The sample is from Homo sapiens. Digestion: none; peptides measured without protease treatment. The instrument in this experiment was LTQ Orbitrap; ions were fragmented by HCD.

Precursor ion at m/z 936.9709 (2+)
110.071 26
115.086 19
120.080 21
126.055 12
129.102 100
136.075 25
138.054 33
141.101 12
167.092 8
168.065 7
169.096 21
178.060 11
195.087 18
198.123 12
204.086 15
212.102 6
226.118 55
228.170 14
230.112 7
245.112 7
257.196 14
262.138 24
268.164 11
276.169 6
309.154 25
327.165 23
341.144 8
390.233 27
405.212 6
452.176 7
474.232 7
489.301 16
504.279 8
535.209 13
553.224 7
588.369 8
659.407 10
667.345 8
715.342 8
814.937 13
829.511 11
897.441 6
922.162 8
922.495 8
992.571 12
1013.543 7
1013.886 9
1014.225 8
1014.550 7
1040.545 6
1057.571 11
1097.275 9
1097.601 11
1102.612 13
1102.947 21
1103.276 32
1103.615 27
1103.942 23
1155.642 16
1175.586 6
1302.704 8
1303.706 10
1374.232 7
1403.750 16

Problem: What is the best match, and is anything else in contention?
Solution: EDPQTFYYAVAVVKKD, firm

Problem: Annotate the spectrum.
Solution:
ion	m/z
immonium F	120.080
immonium Y	136.075
y2-NH3	245.112
y2	262.138
internal PQT-H2O	309.154
internal PQT	327.165
internal DPQ	341.144
y3	390.233
internal YAVA	405.212
b4-H2O	452.176
internal PQTF	474.232
y4	489.301
b5-H2O	553.224
y5	588.369
y6	659.407
y14++	814.937
y8	829.511
y9	992.571
y10	1155.642
y11	1302.704
y11 13C	1303.706
y12	1403.750